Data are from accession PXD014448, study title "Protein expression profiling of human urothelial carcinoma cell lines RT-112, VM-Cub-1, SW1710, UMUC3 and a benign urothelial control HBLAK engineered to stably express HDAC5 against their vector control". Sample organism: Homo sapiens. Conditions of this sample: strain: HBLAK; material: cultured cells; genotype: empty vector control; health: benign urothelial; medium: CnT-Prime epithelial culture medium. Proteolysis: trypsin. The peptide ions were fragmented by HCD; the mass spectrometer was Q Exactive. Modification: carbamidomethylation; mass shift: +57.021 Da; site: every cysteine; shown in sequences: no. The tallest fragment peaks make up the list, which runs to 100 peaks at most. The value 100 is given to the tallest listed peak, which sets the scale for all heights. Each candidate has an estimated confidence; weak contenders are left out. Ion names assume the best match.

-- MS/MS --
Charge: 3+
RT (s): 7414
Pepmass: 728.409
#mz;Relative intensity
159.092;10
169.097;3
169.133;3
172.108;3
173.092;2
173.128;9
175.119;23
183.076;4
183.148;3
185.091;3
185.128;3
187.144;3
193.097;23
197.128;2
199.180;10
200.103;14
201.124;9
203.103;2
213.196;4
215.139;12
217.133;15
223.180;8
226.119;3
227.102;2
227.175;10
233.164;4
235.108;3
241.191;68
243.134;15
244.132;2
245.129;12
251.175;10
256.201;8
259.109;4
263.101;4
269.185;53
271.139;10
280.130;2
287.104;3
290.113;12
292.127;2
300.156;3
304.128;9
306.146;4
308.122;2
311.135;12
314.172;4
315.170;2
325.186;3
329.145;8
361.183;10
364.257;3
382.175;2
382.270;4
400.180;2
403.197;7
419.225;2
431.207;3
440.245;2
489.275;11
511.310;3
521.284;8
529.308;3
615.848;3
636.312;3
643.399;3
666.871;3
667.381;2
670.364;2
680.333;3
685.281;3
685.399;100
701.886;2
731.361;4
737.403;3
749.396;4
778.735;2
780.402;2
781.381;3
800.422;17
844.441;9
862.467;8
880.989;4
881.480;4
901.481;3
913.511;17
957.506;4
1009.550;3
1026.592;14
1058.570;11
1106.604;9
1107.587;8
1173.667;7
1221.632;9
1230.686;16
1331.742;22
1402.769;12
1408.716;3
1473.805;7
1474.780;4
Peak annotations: 175.119 (y1 +R), 361.183 (y3 +GE), 489.275 (y4 +K), 685.399 (y6 +PV), 800.422 (y7 +D), 913.511 (y8 +L), 1026.592 (y9 +L), 1173.667 (y10 +F), 1230.686 (y11 +G), 615.848 (y11++), 1331.742 (y12 +T), 1402.769 (y13 +A), 701.886 (y13++), 1473.805 (y14 +A), 737.403 (y14++), 901.481 (y17++ +EAQ), 269.185 (b2 +[Acetyl]-LL), 382.270 (b3 +L), 511.310 (b4 +E), 667.381 (y6-H2O), 251.175 (b2-H2O), 364.257 (b3-H2O), 241.191 (a2), 169.133 (internal PV-CO), 172.108 (internal AQ-CO), 173.092 (internal AT), 197.128 (internal PV), 199.180 (internal LL-CO), 200.103 (internal AQ), 215.139 (internal LE-CO), 227.175 (internal LL), 243.134 (internal LE), 271.139 (internal AQA), 306.146 (internal TGF), 311.135 (internal EAQ-H2O), 314.172 (internal LEA), 329.145 (internal EAQ), 400.180 (internal EAQA)
Proposed peptides: {"[Acetyl]-LLLEAQAATGFLLDPVKGER": "moderate"}